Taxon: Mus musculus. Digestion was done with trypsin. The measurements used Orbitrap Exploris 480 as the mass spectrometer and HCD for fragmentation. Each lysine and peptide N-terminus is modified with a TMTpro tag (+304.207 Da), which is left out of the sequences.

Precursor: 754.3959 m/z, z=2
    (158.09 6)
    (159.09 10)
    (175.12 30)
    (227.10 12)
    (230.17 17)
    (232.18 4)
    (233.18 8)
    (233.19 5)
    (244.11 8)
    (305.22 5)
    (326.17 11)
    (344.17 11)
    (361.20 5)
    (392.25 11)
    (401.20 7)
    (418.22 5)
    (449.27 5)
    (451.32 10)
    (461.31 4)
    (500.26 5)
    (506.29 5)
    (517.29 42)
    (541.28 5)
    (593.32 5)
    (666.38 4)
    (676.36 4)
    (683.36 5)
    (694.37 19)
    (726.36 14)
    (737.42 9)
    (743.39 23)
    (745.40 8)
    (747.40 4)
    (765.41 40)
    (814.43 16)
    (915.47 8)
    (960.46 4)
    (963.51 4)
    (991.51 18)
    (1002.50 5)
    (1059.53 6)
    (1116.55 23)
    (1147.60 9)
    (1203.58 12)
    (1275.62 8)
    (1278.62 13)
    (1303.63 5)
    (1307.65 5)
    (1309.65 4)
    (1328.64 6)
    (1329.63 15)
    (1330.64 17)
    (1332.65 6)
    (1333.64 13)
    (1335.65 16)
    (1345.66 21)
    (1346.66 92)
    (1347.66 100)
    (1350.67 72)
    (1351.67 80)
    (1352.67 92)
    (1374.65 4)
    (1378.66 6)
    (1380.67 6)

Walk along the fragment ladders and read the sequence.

The precursor sits at m/z 754.3959 with charge 2+, so the neutral mass is 1506.777 Da.

y series, C-terminal end first, starting from the mass of water plus a proton (19.018):
y1 175.12: +156.10 = R
y2 361.20: +186.08 = W
y3 418.22: +57.02 = G
y4 517.29: +99.07 = V
y6 743.39: +226.10 = a gap consistent with E + P
y7 814.43: +71.04 = A
y8 915.47: +101.04 = T
y9 1002.50: +87.03 = S
y10 1059.53: +57.03 = G
y11 1116.55: +57.02 = G
What is left from the last y ion to MH+: 391.23 = S with the terminal +304.21

b series | from N-terminus | start H+ (1.007):
b1 392.25: +391.24 = S with the terminal +304.21
b2 449.27: +57.02 = G
b3 506.29: +57.02 = G
b4 593.32: +87.03 = S
b5 694.37: +101.05 = T
b6 765.41: +71.04 = A
b8 991.51: +226.10 = a gap consistent with E + P
b(n) 1147.60: +156.09 = a gap consistent with R, or G + V
The gap from the last b ion to the whole peptide (MH+, less water) is 342.17, which corresponds to a gap consistent with R + W

That gives SGGSTA(226.10 Da)VGWR; these steps do not settle the rest.

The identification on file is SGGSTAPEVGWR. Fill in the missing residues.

The gap of 226.10 is PE, calculated 226.095.
Peptide mass: 1506.775 Da (calculated).

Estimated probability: 0.90
Fragment annotation: y1 at 175.12; y2 at 361.20; y3 at 418.22; y4 at 517.29; y6 at 743.39; y7 at 814.43; y8 at 915.47; y9 at 1002.50; y10 at 1059.53; y11 at 1116.55; b1 at 392.25; b2 at 449.27; b3 at 506.29; b4 at 593.32; b5 at 694.37; b6 at 765.41; b8 at 991.51; b10 at 1147.60; y1-17 at 158.09; y2-17 at 344.17; y3-17 at 401.20; y4-17 at 500.26; y6-17 at 726.36; b5-18 at 676.36; b6-18 at 747.40; a5 at 666.38; a6 at 737.42; a8 at 963.51; prec-18^2 at 745.40; int. PEV at 326.17; immonium W at 159.09; tag ion at 305.22